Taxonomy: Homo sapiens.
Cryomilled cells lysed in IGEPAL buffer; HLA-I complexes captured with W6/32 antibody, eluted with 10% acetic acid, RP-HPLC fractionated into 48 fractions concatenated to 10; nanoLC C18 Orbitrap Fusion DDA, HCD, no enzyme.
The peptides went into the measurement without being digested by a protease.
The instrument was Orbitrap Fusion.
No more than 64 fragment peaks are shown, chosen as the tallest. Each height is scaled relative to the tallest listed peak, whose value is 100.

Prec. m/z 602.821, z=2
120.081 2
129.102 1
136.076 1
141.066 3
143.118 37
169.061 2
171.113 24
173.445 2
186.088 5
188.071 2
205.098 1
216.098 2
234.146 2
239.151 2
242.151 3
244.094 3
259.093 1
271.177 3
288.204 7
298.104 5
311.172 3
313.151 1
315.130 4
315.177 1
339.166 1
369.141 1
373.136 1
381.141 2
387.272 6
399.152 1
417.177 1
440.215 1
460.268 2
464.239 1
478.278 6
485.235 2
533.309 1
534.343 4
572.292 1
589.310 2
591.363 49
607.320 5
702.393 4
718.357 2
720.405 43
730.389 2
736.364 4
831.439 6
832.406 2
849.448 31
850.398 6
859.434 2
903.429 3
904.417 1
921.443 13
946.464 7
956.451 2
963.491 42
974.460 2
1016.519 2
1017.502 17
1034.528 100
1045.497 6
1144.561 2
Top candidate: AVANEEGFVRL (confident)
PTMs: none | Molecular formula: C53H85N15O17 | Calculated monoisotopic mass: 1203.6248 Da | Bond coverage: 8 of 10 | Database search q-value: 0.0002 | Protein: Denticleless protein homolog (DTL, Q9NZJ0) | Residues: 68-78 | Taxon: Homo sapiens | Measured neutral mass: 1203.627 Da
Fragment assignments:
imm F 120.081
a2 143.118
b2 171.113
internal AN 186.088
internal GF 205.098
internal NE-CO 216.098
b3 242.151
internal NE 244.094
internal EE 259.093
y2-NH3 271.177
y2 288.204
internal ANE 315.130
b4-NH3 339.166
internal NEE 373.136
y3 387.272
internal GFVR 460.268
b5 485.235
y4 534.343
y5 591.363
y6-H2O 702.393
y6 720.405
y7-H2O 831.439
y7 849.448
y8-NH3 946.464
y8 963.491
y9-H2O 1016.519
y9-NH3 1017.502
y9 1034.528